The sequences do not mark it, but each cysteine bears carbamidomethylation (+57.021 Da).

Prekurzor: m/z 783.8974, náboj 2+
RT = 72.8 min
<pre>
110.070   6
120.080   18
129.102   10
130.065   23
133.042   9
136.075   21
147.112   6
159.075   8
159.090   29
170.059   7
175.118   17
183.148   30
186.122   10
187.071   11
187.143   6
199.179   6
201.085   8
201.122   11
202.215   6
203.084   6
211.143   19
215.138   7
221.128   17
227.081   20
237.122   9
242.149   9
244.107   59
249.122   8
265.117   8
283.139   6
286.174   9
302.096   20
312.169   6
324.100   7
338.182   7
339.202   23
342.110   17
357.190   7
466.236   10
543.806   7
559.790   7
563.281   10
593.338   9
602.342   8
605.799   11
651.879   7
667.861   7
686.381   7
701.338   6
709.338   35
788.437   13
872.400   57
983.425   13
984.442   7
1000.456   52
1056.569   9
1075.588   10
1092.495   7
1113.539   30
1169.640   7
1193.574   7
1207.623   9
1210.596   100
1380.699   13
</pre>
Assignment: WGLPLQYGWQYR
How sure: confident, 99%
Monoisotopic mass: 1565.7779 Da
Precursor mass error: +1.5 ppm
Share of listed intensity explained: 57%
Backbone bonds with an ion: 10 of 11
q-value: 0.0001
Protein match: Protein LEG1 homolog (LEG1, Q6P5S2)
Taxon: Homo sapiens
Precursor neutral mass: 1565.780 Da
Cleavage: one end was not made by the enzyme
Assignments: 136.075: Imm-Y | 159.090: Imm-W | 175.118: y1 | 183.148: int LP-CO | 211.143: int LP | 242.149: int LQ | 244.107: b2 | 338.182: y2 | 339.202: int PLQ | 357.190: b3 | 466.236: y3 | 605.799: y9++ | 709.338: y5 | 872.400: y6 | 983.425: y7-NH3 | 1000.456: y7 | 1113.539: y8 | 1193.574: y9-NH3 | 1210.596: y9 | 1380.699: y11

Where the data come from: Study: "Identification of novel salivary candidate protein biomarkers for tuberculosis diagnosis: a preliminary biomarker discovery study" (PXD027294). The sample was taken from Homo sapiens. The sample: material: saliva. Digested with trypsin. MS2 spectra: HCD, acquired on Q Exactive.